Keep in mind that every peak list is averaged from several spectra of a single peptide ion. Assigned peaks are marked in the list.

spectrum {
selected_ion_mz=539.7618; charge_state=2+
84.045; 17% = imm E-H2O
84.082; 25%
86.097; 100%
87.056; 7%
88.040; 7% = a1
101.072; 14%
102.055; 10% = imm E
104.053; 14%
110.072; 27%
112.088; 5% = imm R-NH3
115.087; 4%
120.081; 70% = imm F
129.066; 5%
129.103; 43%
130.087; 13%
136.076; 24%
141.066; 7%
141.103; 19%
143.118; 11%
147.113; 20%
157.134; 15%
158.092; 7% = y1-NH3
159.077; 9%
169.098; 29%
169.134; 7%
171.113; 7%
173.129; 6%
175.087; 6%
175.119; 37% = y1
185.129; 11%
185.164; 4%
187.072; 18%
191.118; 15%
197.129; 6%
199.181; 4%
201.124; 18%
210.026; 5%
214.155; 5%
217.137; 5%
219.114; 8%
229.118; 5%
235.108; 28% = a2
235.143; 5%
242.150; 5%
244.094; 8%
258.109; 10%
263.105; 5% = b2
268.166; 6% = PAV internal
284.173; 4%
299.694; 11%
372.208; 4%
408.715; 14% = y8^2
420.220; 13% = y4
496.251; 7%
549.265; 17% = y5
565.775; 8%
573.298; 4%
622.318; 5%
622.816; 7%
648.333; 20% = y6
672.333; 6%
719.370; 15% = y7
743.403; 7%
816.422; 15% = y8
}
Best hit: DFPAVEGTSR (0.99)
Chemical formula: C46H71N13O17
Theoretical neutral mass: 1077.5091 Da
Explained intensity: 32%
Bonds covered: 6 of 9
Order taken from the database: D1-F2, G7-S9

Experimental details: Source species: Escherichia coli. Ions fragmented via HCD.